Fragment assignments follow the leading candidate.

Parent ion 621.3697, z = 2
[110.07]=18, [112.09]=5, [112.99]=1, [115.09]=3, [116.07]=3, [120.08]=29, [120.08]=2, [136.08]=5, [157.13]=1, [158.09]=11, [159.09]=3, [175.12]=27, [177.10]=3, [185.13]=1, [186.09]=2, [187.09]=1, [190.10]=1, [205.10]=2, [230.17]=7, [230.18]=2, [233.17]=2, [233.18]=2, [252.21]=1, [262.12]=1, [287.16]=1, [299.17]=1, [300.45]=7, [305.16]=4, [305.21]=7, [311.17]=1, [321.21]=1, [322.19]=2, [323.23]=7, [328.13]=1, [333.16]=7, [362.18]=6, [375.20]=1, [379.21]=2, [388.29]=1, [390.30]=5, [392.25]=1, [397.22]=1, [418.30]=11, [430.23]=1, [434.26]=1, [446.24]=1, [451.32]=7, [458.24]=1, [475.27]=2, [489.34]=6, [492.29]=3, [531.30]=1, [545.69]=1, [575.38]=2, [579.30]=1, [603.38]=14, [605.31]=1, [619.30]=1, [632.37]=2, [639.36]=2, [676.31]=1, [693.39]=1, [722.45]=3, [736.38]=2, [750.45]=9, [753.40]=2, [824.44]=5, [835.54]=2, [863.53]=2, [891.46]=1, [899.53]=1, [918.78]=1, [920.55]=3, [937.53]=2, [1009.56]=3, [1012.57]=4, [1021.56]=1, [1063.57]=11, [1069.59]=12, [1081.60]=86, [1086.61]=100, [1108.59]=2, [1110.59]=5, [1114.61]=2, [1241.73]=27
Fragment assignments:
m/z 112.09: R-NH3 immonium
m/z 120.08: F immonium
m/z 158.09: y1-NH3
m/z 175.12: y1
m/z 305.16: y2-NH3
m/z 305.21: intact tag
m/z 322.19: y2
m/z 333.16: int ANF
m/z 362.18: y3-NH3
m/z 375.20: int NFL
m/z 379.21: y3
m/z 390.30: a1
m/z 418.30: b1
m/z 446.24: int ANFL
m/z 475.27: y4-NH3
m/z 489.34: b2
m/z 492.29: y4
m/z 575.38: a3
m/z 603.38: b3
m/z 639.36: y5
m/z 722.45: a4
m/z 736.38: y6-NH3
m/z 750.45: b4
m/z 753.40: y6
m/z 824.44: y7
m/z 835.54: a5
m/z 863.53: b5
m/z 920.55: b6
m/z 1241.73: prec
Rank 1: [TMTpro]-LANFLGFR
Estimated confidence: 0.99
Other contenders: n/a
Chemical formula: C53[13C]7H93N13[15N]2O13 | Theoretical neutral mass: 1240.7253 Da | Mass error: -0.4 ppm | Backbone bonds with an ion: 7 of 7 | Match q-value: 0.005 | From protein: Angiotensinogen (AGT, P01019) | Residues: 100-107 | Protein's organism: Homo sapiens | Precursor neutral mass: 1240.725 Da | Peptide ends: one end was not made by the enzyme | Order not fixed by the main ion series: none

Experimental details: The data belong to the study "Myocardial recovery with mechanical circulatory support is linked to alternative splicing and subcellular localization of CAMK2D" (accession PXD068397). Organism: Homo sapiens. The proteins had been digested by trypsin. Instrument | Q Exactive HF-X. Charge deconvolution was applied to those fragments whose charge was readable.